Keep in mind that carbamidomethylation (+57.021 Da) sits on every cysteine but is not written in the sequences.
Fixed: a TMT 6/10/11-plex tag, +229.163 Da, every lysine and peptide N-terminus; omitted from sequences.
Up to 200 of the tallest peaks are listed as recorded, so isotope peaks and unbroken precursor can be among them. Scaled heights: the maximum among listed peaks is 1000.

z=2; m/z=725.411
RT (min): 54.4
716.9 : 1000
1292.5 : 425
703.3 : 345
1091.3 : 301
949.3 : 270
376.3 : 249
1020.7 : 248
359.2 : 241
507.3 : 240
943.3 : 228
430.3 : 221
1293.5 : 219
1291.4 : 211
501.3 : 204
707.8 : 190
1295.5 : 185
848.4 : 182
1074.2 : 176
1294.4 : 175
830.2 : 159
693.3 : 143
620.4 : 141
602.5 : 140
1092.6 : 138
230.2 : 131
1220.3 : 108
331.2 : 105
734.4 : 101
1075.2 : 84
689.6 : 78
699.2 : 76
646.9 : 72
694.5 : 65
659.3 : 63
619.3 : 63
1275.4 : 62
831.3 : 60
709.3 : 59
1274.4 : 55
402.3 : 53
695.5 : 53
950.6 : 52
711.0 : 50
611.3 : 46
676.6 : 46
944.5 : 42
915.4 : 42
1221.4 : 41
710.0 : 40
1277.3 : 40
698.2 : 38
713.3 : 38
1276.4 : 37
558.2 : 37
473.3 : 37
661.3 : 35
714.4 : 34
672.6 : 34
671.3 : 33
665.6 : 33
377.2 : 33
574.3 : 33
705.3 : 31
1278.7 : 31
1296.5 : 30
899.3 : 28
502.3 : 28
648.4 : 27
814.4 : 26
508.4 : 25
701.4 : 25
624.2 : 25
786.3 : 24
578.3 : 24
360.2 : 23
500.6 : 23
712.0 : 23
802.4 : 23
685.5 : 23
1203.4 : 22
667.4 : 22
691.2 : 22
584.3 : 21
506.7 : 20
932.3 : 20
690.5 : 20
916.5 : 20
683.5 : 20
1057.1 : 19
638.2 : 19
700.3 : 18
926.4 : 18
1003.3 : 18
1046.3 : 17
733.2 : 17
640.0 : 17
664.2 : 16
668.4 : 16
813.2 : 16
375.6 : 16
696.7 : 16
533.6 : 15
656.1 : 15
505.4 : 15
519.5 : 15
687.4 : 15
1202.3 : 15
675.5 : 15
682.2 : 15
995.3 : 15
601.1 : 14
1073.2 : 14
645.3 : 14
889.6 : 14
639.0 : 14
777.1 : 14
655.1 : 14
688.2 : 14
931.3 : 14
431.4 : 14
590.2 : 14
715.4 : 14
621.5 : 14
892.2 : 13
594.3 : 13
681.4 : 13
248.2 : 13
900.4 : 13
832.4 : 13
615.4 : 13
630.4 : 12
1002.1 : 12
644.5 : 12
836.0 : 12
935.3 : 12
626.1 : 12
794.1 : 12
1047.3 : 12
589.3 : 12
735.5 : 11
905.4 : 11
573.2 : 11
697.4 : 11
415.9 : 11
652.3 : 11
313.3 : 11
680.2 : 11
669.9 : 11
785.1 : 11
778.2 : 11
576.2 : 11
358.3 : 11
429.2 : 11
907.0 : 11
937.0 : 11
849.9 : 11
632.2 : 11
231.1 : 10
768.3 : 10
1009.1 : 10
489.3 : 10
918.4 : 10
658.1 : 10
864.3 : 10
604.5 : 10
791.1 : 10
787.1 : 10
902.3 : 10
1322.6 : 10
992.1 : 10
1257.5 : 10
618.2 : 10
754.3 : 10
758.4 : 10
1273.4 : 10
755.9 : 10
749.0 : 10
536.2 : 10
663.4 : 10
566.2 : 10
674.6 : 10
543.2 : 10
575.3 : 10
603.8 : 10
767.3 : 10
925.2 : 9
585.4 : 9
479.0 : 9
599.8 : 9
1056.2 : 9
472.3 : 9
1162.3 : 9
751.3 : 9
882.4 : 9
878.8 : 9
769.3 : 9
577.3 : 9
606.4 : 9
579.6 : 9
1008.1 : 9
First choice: EAATNNLMK, secure
Modified residues: only the fixed ones | Elemental formula: C56[13C]8H110N14[15N]2O19S | Monoisotopic mass: 1448.8063 Da | Bond coverage: 8 of 8 | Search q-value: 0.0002 | From protein: Serine/threonine-protein phosphatase 2A 65 kDa regulatory subunit A beta isoform (PPP2R1B, P30154) | Precursor neutral mass: 1448.807 Da | Order not shown by the fragments: none
Matched peaks:
- 376.3: y(1)+
- 507.3: y(2)+
- 620.4: y(3)+
- 734.4: y(4)+
- 848.4: y(5)+
- 949.3: y(6)+
- 1020.7: y(7)+
- 1091.3: y(8)+
- 359.2: b(1)+
- 430.3: b(2)+
- 501.3: b(3)+
- 830.2: b(6)+
- 943.3: b(7)+
- 584.3: b(4)-H2O+
- 331.2: a(1)+
- 402.3: a(2)+
- 473.3: a(3)+
- 602.5: y(3)-H2O+ or b(4)+
- 716.9: p-H2O++
- 360.2: b(1)+ M+1
- 377.2: y(1)+ M+1
- 431.4: b(2)+ M+1
- 502.3: b(3)+ M+1
- 508.4: y(2)+ M+1
- 585.4: b(4)-H2O+ M+1
- 621.5: y(3)+ M+1
- 735.5: y(4)+ M+1
- 831.3: b(6)+ M+1

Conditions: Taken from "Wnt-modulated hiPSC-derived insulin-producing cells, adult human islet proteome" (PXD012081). This sample is of Homo sapiens origin. The sample: run type: fraction series; material: hiPSC-derived pancreatic endocrine cells and adult pancreatic islets (mixed in TMT pool); extract: basic pH reversed-phase peptide fraction. Enzyme: trypsin. The measurements used Orbitrap Fusion as the mass spectrometer and CID for fragmentation. Fragment masses are of low resolution, good to about 0.5 m/z.